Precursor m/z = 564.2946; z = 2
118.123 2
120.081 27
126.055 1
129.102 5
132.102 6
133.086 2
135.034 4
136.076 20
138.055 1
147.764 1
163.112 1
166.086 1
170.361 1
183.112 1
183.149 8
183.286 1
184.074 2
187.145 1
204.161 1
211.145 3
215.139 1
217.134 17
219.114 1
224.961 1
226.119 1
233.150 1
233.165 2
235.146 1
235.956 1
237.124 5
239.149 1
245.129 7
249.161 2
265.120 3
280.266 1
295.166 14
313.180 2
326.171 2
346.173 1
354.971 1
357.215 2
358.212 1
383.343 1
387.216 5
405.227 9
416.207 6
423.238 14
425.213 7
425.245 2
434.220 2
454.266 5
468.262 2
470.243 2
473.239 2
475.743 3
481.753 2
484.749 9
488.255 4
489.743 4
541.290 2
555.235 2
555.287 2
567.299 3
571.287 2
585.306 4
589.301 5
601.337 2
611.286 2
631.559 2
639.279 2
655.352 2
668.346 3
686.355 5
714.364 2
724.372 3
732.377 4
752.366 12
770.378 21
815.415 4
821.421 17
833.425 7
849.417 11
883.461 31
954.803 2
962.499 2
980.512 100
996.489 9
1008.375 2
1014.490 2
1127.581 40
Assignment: FPLDKMTYL
Probability correct: 99%
Formula: C54H82N10O14S
Bond coverage: 8 of 8
Taxon: Homo sapiens
Precursor neutral mass: 1126.575 Da
Assignments: immonium F (120.081) | y1 (132.102) | immonium Y (136.076) | internal PL-CO (183.149) | internal PL (211.145) | a2 (217.134) | internal TY-CO (237.124) | b2 (245.129) | internal TY (265.120) | y2 (295.166) | internal PLD (326.171) | internal LDK (357.215) | b3 (358.212) | internal PLDK (454.266) | b4 (473.239) | y8-H2O²⁺ (481.753) | internal LDKM (488.255) | b8-H2O²⁺ (489.743) | precursor-H2O²⁺ (555.287) | internal PLDKM (585.306) | b5 (601.337) | y5 (655.352) | internal PLDKMT (686.355) | b6-H2O (714.364) | b6 (732.377) | y6-H2O (752.366) | y6 (770.378) | b7-H2O (815.415) | b7 (833.425) | y7 (883.461) | y8-H2O (962.499) | y8 (980.512) | b8 (996.489) | precursor (1127.581)

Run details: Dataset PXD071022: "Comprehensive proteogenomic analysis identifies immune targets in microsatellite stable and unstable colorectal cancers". The specimen is from Homo sapiens. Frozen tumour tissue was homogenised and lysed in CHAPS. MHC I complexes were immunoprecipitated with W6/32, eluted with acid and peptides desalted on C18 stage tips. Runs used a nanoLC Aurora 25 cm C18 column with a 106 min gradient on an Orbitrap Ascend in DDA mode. The sample: material: primary tumor tissue (rectum); clinical group: rectum adenocarcinoma; extract: HLA class I peptides (W6/32 immunoprecipitation). Undigested sample; no protease applied. The peptides were measured on Orbitrap Ascend.